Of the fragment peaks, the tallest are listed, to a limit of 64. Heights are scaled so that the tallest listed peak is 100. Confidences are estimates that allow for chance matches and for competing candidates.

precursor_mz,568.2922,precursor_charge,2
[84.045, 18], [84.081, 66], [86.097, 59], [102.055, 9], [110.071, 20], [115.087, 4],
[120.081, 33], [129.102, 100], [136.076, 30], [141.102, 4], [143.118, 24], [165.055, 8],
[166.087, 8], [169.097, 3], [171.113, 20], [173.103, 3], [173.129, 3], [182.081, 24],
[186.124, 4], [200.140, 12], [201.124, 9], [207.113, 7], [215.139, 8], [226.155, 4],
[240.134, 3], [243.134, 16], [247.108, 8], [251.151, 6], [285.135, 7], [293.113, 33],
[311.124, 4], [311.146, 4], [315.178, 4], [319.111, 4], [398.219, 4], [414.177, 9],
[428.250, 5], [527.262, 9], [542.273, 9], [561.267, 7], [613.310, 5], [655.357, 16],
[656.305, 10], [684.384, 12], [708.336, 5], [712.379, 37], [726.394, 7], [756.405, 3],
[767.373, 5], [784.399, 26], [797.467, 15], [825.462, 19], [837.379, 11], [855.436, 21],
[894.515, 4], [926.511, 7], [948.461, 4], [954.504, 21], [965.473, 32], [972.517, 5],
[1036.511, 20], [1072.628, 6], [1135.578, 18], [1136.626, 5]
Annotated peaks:
mz,ion
182.081,y1 +Y
311.124,y2 +E
561.267,y4 +HL
708.336,y5 +F
837.379,y6 +E
965.473,y7 +K
1036.511,y8 +A
171.113,b2 +VA
428.250,b4 +KE
712.379,b6 +FH
825.462,b7 +L
954.504,b8 +E
293.113,y2-H2O
143.118,a2
684.384,a6
797.467,a7
926.511,a8
1135.578,p
200.140,internal-AK
215.139,internal-LE-CO
243.134,internal-LE
251.151,internal-HL
285.135,internal-FH
398.219,internal-FHL
414.177,internal-EFH
527.262,internal-EFHL
542.273,internal-KEFH
84.045,imm E-H2O
84.081,imm K-NH3
86.097,imm L/I
102.055,imm E
110.071,imm H
120.081,imm F
136.076,imm Y
Top candidate: VAKEFHLEY
Probability correct: 99%
Close rivals: -
PTMs: none; Molecular formula: C54H78N12O15; Mass error: -1.0 ppm; Backbone bonds with an ion: 8 of 8; Precursor neutral mass: 1134.570 Da

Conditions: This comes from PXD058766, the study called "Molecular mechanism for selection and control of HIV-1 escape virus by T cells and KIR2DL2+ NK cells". Organisms in this study: Homo sapiens and Human immunodeficiency virus 1. Recorded for this sample: strain: CD4.221-C*12:02; material: B lymphoblastoid cells; treatment: HIV-1 NL4-3 PolV472A infection; genotype: virus Pol V472A mutant; time: 3 days post infection; extract: HLA class I peptides (W6/32 immunoprecipitation); fraction: even fraction pool. No protease was added before measurement. The mass spectrometer was Q Exactive HF.